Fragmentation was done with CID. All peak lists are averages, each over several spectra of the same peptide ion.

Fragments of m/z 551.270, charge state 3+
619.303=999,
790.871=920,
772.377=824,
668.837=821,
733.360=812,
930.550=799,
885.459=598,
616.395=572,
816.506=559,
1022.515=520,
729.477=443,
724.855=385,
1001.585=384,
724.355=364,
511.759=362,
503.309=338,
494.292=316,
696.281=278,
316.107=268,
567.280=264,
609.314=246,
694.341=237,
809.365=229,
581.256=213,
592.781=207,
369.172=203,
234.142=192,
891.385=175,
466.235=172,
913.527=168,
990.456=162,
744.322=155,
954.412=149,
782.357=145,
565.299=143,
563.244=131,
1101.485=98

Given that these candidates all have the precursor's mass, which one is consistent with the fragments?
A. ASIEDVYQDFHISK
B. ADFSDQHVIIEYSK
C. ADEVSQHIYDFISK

It's C: ADEVSQHIYDFISK.

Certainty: 99%
Assigned peaks:
  619.303 y10(2+)
  790.871 y13(2+)
  772.377 y6
  668.837 y11(2+)
  733.360 y12(2+)
  885.459 y7
  1022.515 y8
  724.855 y12-H2O(2+) iso1
  724.355 y12-H2O(2+)
  511.759 y8(2+)
  494.292 y4
  316.107 b3
  567.280 y9-NH3(2+)
  609.314 y5
  234.142 y2
  466.235 int(SQHI)
  782.357 y13-NH3(2+)